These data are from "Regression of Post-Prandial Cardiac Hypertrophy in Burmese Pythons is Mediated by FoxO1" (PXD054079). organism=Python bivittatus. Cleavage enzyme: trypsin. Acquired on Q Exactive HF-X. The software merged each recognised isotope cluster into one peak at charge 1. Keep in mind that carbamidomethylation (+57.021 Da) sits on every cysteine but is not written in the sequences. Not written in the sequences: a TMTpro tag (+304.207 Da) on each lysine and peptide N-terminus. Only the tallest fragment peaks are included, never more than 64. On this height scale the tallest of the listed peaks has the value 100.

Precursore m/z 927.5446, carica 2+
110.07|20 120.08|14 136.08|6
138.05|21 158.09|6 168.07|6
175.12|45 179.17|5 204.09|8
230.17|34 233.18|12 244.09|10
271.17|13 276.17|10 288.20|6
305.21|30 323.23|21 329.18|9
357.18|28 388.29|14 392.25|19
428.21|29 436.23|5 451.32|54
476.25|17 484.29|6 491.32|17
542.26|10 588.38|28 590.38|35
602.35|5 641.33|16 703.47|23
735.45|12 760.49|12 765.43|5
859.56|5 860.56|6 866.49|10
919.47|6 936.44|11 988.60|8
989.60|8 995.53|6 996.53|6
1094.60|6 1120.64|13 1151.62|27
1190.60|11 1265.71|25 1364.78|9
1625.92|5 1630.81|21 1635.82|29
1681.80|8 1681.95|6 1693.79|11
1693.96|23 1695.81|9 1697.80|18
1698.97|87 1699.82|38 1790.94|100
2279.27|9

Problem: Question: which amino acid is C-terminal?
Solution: Residue: lysine (K).

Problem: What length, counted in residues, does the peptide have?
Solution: It has 11 residues.

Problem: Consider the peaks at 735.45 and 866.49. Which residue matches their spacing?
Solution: Spacing 131.04 -> methionine (M), residue mass 131.04.

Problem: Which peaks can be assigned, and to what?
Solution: {"y1 +K": 451.32, "y2 +H": 588.38, "y3 +F": 735.45, "y4 +M": 866.49, "y5 +E": 995.53, "y6 +V": 1094.60, "y7 +G": 1151.62, "b1 +S": 392.25, "b2 +V": 491.32, "b3 +V": 590.38, "b4 +I": 703.47, "b5 +G": 760.49, "b6 +V": 859.56, "b7 +E": 988.60, "immonium H": 110.07, "immonium F": 120.08, "whole tag": 305.21, "b7 M+1": 989.60, "y5 M+1": 996.53}

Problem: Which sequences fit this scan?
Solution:
* SVVIGVEMFHK 0.99